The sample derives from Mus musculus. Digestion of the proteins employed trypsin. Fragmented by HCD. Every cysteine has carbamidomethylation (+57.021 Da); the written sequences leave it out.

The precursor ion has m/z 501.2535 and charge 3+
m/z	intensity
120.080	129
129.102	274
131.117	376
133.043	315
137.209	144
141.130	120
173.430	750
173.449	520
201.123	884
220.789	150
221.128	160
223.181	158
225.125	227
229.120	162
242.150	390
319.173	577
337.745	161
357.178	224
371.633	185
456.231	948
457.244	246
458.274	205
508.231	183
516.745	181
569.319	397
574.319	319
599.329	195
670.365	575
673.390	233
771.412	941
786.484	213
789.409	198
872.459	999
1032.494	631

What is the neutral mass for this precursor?
With 1.00728 as the proton mass, (m/z − 1.00728) × 3 = 1500.739 Da.

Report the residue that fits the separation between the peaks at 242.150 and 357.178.
Difference 115.028, in line with aspartate (D) (residue mass 115.027).

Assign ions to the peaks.
y3 (319.173); y4 (456.231); y5 (569.319); y6 (670.365); y7 (771.412); y8 (872.459); y9 (1032.494); y9²⁺ (516.745); b2 (242.150); b3 (357.178); y9-NH3²⁺ (508.231); b2-NH3 (225.125); int DL-CO (201.123); int DL (229.120); immonium C(cam) (133.043)

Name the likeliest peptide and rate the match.
LQDLCTTTIHGSR
Conf.: near certain